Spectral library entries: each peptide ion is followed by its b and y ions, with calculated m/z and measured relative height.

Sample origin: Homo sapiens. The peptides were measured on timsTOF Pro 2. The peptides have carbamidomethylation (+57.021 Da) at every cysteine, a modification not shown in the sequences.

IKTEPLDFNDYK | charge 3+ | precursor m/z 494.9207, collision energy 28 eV
242.186 <0.648> [b2+]  310.176 <0.670> [y2+]  472.277 <1.000> [b4+]  539.246 <0.511> [y4+]  569.329 <0.608> [b5+]  668.825 <0.989> [b11++]  686.314 <0.784> [y5+]  797.440 <0.614> [b7+]  801.341 <0.608> [y6+]  914.425 <0.347> [y7+]
944.509 <0.472> [b8+]  1011.478 <0.562> [y8+]

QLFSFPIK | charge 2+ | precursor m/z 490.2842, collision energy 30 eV
357.250 <0.624> [y3+]  504.318 <0.840> [y4+]  591.350 <0.629> [y5+]  738.419 <1.000> [y6+]  851.503 <0.443> [y7+]

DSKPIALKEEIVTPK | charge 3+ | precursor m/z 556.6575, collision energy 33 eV
173.110 <0.026> [y3++]  244.166 <0.451> [y2+]  331.161 <0.652> [b3+]  345.213 <0.351> [y3+]  427.261 <0.383> [b8++]  428.214 <0.454> [b4+]  444.282 <0.290> [y4+]  472.277 <0.243> [y8++]  491.782 <0.602> [b9++]  528.819 <0.448> [y9++]
541.298 <0.203> [b5+]  556.303 <0.417> [b10++]  557.366 <0.427> [y5+]  564.337 <0.652> [y10++]  612.335 <0.269> [b6+]  612.845 <0.609> [b11++]  669.406 <1.000> [y12++]  686.408 <0.303> [y6+]  725.419 <0.570> [b7+]  733.453 <0.264> [y13++]
815.451 <0.435> [y7+]  943.546 <0.340> [y8+]  982.557 <0.333> [b9+]  1056.630 <0.335> [y9+]  1111.599 <0.306> [b10+]  1127.667 <0.433> [y10+]  1224.683 <0.135> [b11+]

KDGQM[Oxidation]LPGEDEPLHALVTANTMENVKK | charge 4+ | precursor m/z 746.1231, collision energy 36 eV
244.129 <0.690> [b2+]  288.626 <0.366> [b5++]  425.229 <0.610> [y7++]  482.250 <0.498> [y8++]  488.319 <0.485> [y4+]  517.769 <0.997> [y9++]  576.245 <1.000> [b5+]  608.761 <0.508> [b11++]  617.362 <0.723> [y5+]  657.288 <0.380> [b12++]
689.329 <0.528> [b6+]  709.887 <0.294> [y13++]  748.402 <0.670> [y6+]  782.359 <0.244> [b14++]  817.878 <0.696> [b15++]  843.403 <0.116> [b8+]  849.450 <0.924> [y7+]  874.420 <0.795> [b16++]  883.485 <0.399> [y16++]  923.954 <0.472> [b17++]
963.493 <0.597> [y8+]  972.445 <0.353> [b9+]  974.478 <0.429> [b18++]  1005.520 <0.201> [y18++]  1009.996 <0.320> [b19++]  1034.530 <0.198> [y9+]  1087.472 <0.281> [b10+]  1098.552 <0.650> [y20++]  1117.542 <0.291> [b21++]  1147.078 <0.376> [y21++]
1216.515 <0.360> [b11+]

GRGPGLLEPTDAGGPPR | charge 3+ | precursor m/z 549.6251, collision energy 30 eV
271.151 <0.664> [b3+]  368.204 <1.000> [b4+]  369.224 <0.388> [y3+]  434.220 <0.858> [y9++]  483.267 <0.399> [y5+]  538.310 <0.620> [b6+]  554.305 <0.295> [y6+]  611.315 <0.403> [b13++]  651.394 <0.608> [b7+]  669.331 <0.328> [y7+]
780.436 <0.325> [b8+]  867.432 <0.448> [y9+]  996.474 <0.269> [y10+]

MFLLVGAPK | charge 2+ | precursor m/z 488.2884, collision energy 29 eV
279.116 <0.654> [b2+]  392.200 <0.436> [b3+]  584.377 <1.000> [y6+]  697.461 <0.519> [y7+]  844.529 <0.510> [y8+]

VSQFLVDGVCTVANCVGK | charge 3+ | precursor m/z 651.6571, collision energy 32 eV
462.235 <0.651> [b4+]  463.233 <0.520> [y4+]  575.319 <0.437> [b5+]  577.276 <0.373> [y5+]  648.313 <1.000> [y6+]  674.387 <0.425> [b6+]  747.382 <0.381> [y7+]  846.436 <0.361> [b8+]  848.429 <0.623> [y8+]  945.504 <0.361> [b9+]
1008.460 <0.222> [y9+]

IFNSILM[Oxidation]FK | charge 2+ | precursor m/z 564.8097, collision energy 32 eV
261.160 <1.000> [b2+]  294.181 <0.399> [y2+]  441.217 <0.819> [y3+]  554.301 <0.335> [y4+]  575.319 <0.302> [b5+]  667.385 <0.413> [y5+]  688.403 <0.409> [b6+]  754.417 <0.262> [y6+]  868.460 <0.383> [y7+]  1015.528 <0.181> [y8+]

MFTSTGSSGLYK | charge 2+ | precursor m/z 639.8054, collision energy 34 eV
279.116 <0.441> [b2+]  310.176 <0.826> [y2+]  380.164 <1.000> [b3+]  480.282 <0.687> [y4+]  625.265 <0.482> [b6+]  654.346 <0.559> [y6+]  711.367 <0.646> [y7+]  812.415 <0.610> [y8+]  899.447 <0.349> [y9+]  1000.495 <0.995> [y10+]

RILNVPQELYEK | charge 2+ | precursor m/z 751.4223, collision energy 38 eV
276.155 <0.232> [y2+]  383.277 <0.115> [b3+]  439.219 <0.901> [y3+]  497.319 <0.705> [b4+]  552.303 <0.332> [y4+]  596.388 <1.000> [b5+]  681.345 <0.229> [y5+]  693.441 <0.290> [b6+]  809.404 <0.101> [y6+]  821.499 <0.177> [b7+]
906.457 <0.313> [y7+]  950.542 <0.416> [b8+]  1005.525 <0.052> [y8+]  1063.626 <0.220> [b9+]  1119.568 <0.223> [y9+]  1226.689 <0.150> [b10+]  1232.652 <0.101> [y10+]  1355.732 <0.232> [b11+]

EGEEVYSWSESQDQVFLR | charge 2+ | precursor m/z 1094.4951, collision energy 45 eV
288.203 <0.494> [y2+]  435.271 <1.000> [y3+]  445.157 <0.538> [b4+]  534.340 <0.253> [y4+]  544.225 <0.684> [b5+]  662.398 <0.530> [y5+]  707.288 <0.526> [b6+]  905.484 <0.474> [y7+]  980.400 <0.383> [b8+]  992.516 <0.245> [y8+]
1121.559 <0.640> [y9+]  1208.591 <0.285> [y10+]  1481.702 <0.455> [y12+]